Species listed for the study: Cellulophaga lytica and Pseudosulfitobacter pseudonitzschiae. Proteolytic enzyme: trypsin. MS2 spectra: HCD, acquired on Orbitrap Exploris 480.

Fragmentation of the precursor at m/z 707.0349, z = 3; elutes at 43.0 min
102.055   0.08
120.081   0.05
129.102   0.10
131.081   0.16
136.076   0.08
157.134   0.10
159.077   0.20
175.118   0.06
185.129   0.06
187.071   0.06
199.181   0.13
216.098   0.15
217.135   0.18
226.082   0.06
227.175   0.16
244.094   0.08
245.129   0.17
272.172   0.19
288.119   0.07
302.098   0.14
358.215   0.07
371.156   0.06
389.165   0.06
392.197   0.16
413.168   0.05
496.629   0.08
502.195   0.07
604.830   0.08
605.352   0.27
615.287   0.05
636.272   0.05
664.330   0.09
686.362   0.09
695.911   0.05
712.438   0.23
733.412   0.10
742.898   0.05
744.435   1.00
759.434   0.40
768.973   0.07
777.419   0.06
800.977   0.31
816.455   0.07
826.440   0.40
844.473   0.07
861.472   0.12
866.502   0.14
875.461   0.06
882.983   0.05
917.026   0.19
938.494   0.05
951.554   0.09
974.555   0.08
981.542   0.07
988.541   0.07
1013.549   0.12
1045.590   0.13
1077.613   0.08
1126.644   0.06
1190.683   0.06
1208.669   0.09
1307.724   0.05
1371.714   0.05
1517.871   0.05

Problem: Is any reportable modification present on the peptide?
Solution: No reportable modification.

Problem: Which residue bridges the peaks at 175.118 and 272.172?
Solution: The observed gap, 97.054, agrees with the residue mass of proline (P), 97.053.

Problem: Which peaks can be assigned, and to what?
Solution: [(175.118, "y1 +R"), (272.172, "y2 +P"), (605.352, "y5 +PHV"), (733.412, "y6 +Q"), (861.472, "y7 +Q"), (974.555, "y8 +L"), (1045.590, "y9 +A"), (1208.669, "y10 +Y"), (604.830, "y10^2"), (1371.714, "y11 +Y"), (686.362, "y11^2"), (742.898, "y12^2 +L"), (938.494, "y15^2 +PFF"), (244.094, "b2 +NE"), (226.082, "b2-18"), (216.098, "a2"), (392.197, "internal PFF"), (102.055, "imm. E"), (120.081, "imm. F"), (136.076, "imm. Y")]

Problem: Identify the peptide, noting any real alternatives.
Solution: {"NEPFFLYYALQQPHVPR": 0.99}